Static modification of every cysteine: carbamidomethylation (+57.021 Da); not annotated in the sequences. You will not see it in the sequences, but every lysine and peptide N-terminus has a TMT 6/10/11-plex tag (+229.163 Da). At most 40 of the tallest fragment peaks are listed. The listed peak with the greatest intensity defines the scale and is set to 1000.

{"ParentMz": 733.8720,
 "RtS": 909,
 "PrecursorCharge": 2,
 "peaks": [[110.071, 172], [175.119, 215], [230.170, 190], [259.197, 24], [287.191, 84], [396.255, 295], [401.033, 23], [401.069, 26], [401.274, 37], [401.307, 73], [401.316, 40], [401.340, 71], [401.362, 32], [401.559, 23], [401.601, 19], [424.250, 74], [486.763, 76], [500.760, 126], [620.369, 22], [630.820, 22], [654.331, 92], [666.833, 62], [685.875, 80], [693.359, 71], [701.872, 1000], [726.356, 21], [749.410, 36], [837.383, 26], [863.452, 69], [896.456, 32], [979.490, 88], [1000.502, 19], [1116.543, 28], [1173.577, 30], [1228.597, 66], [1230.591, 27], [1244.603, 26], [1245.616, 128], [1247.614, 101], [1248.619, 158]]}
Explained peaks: 175.119 y1; 654.331 y5; 896.456 y7; 287.191 b1; 424.250 b2; 979.490 y8-CH4SO; 620.369 b4-CH4SO; 749.410 b5-CH4SO; 863.452 b6-CH4SO; 259.197 a1; 396.255 a2; 701.872 precursor-CH4SO++; 110.071 Imm-H; 230.170 tag ion
Plausible peptides:
1. GHM(ox)LENHVER	confident, 99%
Matched intensity: 63%; Protein match: Inter-alpha-trypsin inhibitor heavy chain H1 (Itih1, B2RYM3); Protein positions: 549-558; Organism: Rattus norvegicus

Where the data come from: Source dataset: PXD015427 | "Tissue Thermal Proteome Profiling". In terms of species, the sample is from Rattus norvegicus. Digest: trypsin. Mass spectrometer Q Exactive, fragmentation HCD.